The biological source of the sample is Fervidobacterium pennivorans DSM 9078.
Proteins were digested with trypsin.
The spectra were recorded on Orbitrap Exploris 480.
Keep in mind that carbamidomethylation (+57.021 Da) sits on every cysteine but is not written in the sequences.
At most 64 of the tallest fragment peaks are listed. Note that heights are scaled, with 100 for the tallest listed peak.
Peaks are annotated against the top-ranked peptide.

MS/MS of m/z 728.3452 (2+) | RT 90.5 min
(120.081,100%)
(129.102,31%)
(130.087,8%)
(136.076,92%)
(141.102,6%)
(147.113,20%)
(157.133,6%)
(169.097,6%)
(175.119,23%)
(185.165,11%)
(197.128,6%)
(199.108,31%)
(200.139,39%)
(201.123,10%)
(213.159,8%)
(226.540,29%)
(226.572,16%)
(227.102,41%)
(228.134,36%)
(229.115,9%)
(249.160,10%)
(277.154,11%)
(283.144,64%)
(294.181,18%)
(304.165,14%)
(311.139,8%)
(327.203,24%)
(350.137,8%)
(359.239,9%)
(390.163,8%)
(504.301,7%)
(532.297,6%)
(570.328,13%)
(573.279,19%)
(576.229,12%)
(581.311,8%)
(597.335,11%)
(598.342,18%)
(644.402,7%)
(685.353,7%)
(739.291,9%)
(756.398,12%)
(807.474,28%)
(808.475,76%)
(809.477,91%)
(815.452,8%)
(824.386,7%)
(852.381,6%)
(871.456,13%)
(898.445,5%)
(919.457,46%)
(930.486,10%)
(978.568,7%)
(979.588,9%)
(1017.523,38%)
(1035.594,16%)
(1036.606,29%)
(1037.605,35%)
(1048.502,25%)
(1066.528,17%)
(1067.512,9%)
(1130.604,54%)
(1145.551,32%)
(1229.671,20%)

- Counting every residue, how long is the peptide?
  Number of residues: 11.

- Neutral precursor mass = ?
  The calculation (m/z − 1.00728) × 2 returns 1454.676 Da.

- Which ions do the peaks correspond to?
  120.081  imm F
136.076  imm Y
283.144  a2
919.457  y7
1145.551  y9
129.102  y1-H2O
1048.502  y8
147.113  y1
573.279  y9++
294.181  y2
570.328  y4
576.229  internal PEYAD
756.398  y6
277.154  y2-NH3
739.291  internal PEYADY
130.087  y1-NH3
350.137  internal YAD
311.139  b2
685.353  y5

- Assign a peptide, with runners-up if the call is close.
  #1 YFPEYADYLFK [very high, 99%]
Likely also present: NLVLSDEVLDAIR, charge 2, m/z 728.90; its peaks: y1 175.119, b2 228.134, b3 327.203, y3 359.239, y8 930.486, y9 1017.523, y10 1130.604, y11 1229.671